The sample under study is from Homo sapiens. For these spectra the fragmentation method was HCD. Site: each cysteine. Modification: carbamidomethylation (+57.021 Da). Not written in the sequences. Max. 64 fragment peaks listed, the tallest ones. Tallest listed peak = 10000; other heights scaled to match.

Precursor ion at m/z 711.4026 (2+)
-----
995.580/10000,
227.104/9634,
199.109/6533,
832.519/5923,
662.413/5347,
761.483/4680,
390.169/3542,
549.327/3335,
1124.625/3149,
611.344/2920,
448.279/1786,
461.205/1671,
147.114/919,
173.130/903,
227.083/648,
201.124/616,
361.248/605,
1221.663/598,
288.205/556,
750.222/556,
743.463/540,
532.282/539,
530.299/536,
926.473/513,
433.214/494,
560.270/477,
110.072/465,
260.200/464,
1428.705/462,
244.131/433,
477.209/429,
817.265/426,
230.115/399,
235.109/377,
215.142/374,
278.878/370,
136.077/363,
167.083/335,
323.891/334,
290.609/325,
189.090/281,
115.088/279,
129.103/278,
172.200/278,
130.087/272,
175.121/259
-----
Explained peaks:
y1-18: 129.103
y1-17: 130.087
Y immonium: 136.077
y1: 147.114
a2: 173.130
int. TS: 189.090
int. PE-28: 199.109
b2: 201.124
int. LT: 215.142
int. PE: 227.104
int. YA: 235.109
y2: 260.200
y3: 361.248
int. PEY: 390.169
y4: 448.279
int. PEYA: 461.205
y5: 549.327
y11^2: 611.344
y6: 662.413
y7-18: 743.463
y7: 761.483
y8: 832.519
y9: 995.580
y10: 1124.625
Suggested sequence: LSPEYAVLTSTIK (prob. 99%)
PTMs: none
Monoisotopic mass: 1420.7813 Da
Precursor error: +6.5 ppm
Protein: Interferon regulatory factor 2 (IRF2, P14316)
Protein positions: 154-166
Observed mass: 1420.791 Da
Residues the ladder does not order: L1-S2